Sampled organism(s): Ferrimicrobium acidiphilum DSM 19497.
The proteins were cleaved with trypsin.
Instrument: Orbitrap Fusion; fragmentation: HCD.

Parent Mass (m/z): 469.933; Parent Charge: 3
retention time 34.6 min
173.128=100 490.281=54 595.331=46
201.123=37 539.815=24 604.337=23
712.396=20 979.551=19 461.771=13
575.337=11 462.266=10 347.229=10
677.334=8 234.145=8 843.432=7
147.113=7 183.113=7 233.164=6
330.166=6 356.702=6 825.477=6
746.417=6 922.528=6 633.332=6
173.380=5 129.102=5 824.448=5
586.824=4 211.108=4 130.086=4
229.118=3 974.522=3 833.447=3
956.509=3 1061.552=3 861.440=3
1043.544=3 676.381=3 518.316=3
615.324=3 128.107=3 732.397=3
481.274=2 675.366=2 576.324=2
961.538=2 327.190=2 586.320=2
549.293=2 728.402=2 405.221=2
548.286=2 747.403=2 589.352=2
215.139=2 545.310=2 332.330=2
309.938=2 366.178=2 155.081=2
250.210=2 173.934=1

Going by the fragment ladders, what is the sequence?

The neutral mass of the precursor (m/z 469.933, 3+) is 1406.777 Da.

The y ions, taken from the C-terminus, build up from water plus a proton (19.018):
y1 147.113: +128.095 = K
y2 234.145: +87.032 = S
y3 347.229: +113.084 = L/I
y5 575.337: +228.108 = a gap consistent with D + L/I, or E + V, or M + P
y6 712.396: +137.059 = H
y7 825.477: +113.081 = L/I
y8 922.528: +97.051 = P
y9 979.551: +57.023 = G
Difference between MH+ and the last y ion: 428.23 = a gap (residues unknown)

Reading the b ions from the N-terminus, with a proton (1.007) as the start:
b2 201.123: +200.116 = a gap consistent with L/I + S, or T + V
b3 330.166: +129.043 = E
b ion 833.447: +503.281 = a gap (residues unknown)
b ion 1061.552: +228.105 = a gap consistent with D + L/I, or E + V, or M + P, or N + N
From the final b ion to the whole peptide (MH+ minus water): 328.22 = a gap (residues unknown)

Across the two ladders, b 330.166 to the complement of y 979.551: 99.07 = V

Together the steps give {200.116}EVGPLH{228.105}LSK, with each open stretch written as its mass. L = Leu or Ile.

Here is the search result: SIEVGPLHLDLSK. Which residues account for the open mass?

200.116: SI, 200.116 by calculation
228.105: LD, 228.111 by calculation
The whole peptide comes to 1406.777 Da, against 1406.777 measured.

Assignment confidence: confident, 99%
Fragment ions:
147.113	y(1)
234.145	y(2)
347.229	y(3)
575.337	y(5)
712.396	y(6)
356.702	y(6) 2+
825.477	y(7)
922.528	y(8)
461.771	y(8) 2+
979.551	y(9)
490.281	y(9) 2+
539.815	y(10) 2+
604.337	y(11) 2+
201.123	b(2)
330.166	b(3)
833.447	b(8)
1061.552	b(10)
129.102	y(1)-H2O
130.086	y(1)-NH3
961.538	y(9)-H2O
481.274	y(9)-H2O 2+
595.331	y(11)-H2O 2+
183.113	b(2)-H2O
1043.544	b(10)-H2O
173.128	a(2)
155.081	internal-GP
211.108	internal-EV-H2O
229.118	internal-EV
366.178	internal-HLD
405.221	internal-GPLH